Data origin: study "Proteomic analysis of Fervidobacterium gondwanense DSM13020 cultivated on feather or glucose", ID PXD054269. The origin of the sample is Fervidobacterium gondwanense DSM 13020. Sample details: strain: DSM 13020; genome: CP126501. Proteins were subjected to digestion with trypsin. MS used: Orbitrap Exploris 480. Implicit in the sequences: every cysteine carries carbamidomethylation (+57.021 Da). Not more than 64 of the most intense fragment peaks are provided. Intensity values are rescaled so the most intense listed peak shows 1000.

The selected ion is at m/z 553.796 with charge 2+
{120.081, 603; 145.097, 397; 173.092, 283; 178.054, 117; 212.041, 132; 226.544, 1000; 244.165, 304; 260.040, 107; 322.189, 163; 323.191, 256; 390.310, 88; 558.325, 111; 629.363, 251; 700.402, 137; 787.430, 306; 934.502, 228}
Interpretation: TAFSAAGVSAPK - secure
Formula: C49H79N13O16 | Calculated mass: 1105.5768 Da | Explained intensity: 58% | Cleavages seen: 6 of 11 | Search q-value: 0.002 | Protein match: Carbohydrate ABC transporter substrate-binding protein, CUT1 family (SAMN02745226_01350, A0A1M7SYG6) | Protein positions: 149-160
Assignments: 120.081 [Imm-F], 145.097 [a(2)], 173.092 [b(2)], 244.165 [y(2)], 558.325 [y(6)], 629.363 [y(7)], 700.402 [y(8)], 787.430 [y(9)], 934.502 [y(10)]